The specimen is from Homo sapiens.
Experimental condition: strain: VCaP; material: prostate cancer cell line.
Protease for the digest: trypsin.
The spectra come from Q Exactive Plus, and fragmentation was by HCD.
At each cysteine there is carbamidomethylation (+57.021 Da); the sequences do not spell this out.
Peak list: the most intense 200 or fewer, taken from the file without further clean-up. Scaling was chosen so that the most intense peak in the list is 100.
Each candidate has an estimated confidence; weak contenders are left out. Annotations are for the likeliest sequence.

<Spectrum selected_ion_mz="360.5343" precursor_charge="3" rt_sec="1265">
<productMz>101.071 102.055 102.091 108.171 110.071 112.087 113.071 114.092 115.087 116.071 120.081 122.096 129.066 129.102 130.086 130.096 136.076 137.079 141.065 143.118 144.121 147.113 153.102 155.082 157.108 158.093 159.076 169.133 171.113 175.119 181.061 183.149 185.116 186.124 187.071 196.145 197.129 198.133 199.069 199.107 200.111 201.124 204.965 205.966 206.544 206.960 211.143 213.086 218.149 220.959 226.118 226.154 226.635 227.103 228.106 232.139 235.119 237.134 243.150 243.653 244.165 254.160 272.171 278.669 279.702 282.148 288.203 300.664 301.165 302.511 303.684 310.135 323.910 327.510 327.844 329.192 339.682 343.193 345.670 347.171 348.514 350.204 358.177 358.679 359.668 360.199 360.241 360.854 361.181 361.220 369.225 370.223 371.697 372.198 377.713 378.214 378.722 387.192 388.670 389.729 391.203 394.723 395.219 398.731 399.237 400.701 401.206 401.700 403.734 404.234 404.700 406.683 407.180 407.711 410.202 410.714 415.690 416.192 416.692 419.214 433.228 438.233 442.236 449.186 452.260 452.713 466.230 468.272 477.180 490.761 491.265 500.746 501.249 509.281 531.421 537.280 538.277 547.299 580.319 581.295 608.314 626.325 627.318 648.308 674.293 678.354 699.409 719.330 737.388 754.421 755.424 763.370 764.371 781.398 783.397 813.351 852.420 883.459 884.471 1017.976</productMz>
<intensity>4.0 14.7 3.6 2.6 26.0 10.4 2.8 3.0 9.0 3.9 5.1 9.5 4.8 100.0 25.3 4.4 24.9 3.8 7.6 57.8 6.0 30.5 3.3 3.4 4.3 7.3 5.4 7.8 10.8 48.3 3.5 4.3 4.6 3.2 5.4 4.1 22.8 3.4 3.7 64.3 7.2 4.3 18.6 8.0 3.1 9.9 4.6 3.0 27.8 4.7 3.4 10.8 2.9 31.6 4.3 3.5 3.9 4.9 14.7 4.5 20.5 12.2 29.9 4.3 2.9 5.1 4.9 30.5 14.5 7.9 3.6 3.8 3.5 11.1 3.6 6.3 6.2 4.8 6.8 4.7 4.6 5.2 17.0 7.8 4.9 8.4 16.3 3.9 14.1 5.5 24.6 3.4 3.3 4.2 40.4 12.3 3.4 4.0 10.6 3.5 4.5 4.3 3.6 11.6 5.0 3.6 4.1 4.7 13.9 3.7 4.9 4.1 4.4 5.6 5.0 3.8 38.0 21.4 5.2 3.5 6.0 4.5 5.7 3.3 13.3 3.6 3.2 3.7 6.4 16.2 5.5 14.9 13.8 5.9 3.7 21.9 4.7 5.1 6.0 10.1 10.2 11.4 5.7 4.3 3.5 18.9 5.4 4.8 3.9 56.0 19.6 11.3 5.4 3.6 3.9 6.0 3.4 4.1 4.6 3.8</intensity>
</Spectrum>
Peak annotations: 147.113 y1; 218.149 y2; 329.192 y6 2+; 754.421 y7; 377.713 y7 2+; 883.459 y8; 442.236 y8 2+; 490.761 y9 2+; 327.510 y9 3+; 197.129 b2; 129.102 y1-H2O; 130.086 y1-NH3; 201.124 y2-NH3; 387.192 y4-NH3; 737.388 y7-NH3; 433.228 y8-H2O 2+; 169.133 a2; 102.055 E immonium; 112.087 R-NH3 immonium; 198.133 b2 isotope; 327.844 y9 3+ isotope; 378.214 y7 2+ isotope; 491.265 y9 2+ isotope; 755.424 y7 isotope
Match: VPEPRPGEAK
Probability: 0.99
Lower-ranked matches: none found
Mass error: +3.7 ppm; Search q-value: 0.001; Protein match: Homeobox protein Nkx-3.1 (NKX3-1, Q99801); Observed mass: 1078.581 Da